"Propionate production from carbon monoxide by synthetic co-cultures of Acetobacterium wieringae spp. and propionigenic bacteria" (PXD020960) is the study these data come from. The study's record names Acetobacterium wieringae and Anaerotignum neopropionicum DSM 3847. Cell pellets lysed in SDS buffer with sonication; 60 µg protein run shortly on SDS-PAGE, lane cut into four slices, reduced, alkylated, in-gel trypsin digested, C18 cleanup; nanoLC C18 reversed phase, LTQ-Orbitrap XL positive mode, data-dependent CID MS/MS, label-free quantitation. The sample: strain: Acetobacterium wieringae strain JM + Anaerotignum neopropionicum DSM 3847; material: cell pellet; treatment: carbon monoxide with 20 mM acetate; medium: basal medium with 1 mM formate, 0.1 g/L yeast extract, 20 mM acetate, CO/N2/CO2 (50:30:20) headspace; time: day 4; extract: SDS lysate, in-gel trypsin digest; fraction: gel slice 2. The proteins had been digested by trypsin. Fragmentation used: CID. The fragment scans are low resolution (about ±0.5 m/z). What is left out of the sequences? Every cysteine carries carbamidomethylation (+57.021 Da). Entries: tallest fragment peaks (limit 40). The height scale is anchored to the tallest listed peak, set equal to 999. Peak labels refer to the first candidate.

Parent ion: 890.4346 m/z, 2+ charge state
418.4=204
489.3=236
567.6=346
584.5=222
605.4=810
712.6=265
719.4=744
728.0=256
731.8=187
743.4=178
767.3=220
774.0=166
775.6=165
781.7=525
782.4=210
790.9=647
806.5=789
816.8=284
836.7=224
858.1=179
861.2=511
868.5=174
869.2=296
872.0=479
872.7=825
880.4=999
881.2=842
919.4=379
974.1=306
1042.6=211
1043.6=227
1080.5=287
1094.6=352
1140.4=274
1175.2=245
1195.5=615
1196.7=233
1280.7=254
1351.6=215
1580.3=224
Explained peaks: [(605.4, "y5"), (719.4, "y6"), (806.5, "y7"), (919.4, "y8"), (567.6, "y10++"), (1280.7, "y11"), (1351.6, "y12"), (861.2, "b8"), (1043.6, "b10-H2O")]
Peptide call: EADIAFDVISNPDFAR (90%)
Precursor mass error: +4.0 ppm
Explained intensity: 29%
Protein: UDP-glucose 6-dehydrogenase (FXB42_03625, A0A5D0WUT7)
Position in protein: 142-157
Measured neutral mass: 1778.855 Da